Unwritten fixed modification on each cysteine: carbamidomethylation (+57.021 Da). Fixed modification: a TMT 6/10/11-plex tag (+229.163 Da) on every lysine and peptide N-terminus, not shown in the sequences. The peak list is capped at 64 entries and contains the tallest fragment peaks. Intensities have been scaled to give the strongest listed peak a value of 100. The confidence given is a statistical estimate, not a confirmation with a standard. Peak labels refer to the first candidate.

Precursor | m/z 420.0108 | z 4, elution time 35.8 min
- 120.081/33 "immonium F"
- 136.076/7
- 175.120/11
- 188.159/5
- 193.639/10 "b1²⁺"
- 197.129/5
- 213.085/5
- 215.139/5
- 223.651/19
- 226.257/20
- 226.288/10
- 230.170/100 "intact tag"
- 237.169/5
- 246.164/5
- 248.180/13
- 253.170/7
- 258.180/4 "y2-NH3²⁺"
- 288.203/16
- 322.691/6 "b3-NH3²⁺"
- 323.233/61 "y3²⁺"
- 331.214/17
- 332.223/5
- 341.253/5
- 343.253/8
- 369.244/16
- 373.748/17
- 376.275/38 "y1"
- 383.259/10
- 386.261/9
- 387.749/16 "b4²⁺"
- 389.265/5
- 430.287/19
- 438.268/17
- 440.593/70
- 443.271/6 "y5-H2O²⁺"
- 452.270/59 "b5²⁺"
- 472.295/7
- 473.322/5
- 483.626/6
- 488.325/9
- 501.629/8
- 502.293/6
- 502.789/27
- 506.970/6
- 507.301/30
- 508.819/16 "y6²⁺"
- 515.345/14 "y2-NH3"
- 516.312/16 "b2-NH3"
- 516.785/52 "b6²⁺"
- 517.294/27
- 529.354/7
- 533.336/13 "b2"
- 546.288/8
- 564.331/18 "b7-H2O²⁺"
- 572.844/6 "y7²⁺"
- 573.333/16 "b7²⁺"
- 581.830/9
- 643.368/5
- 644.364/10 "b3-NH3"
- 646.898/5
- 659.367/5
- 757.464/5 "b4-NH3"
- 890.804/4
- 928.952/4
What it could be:
* RFQLEELRK - 99%
Elemental formula: C70[13C]8H131N19[15N]2O19 | Mass error: +0.1 ppm | Bond coverage: 8 of 8 | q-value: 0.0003 | Species: Homo sapiens | Measured neutral mass: 1676.014 Da

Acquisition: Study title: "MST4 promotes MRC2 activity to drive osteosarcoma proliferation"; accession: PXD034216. The sample under study is from Homo sapiens. Sample details: strain: SaOS-2; material: osteosarcoma cells; tmt mix: MST4 overexpression and empty vector control, three replicates each. Proteins were digested with trypsin. Spectra from Orbitrap Fusion, fragmentation method HCD.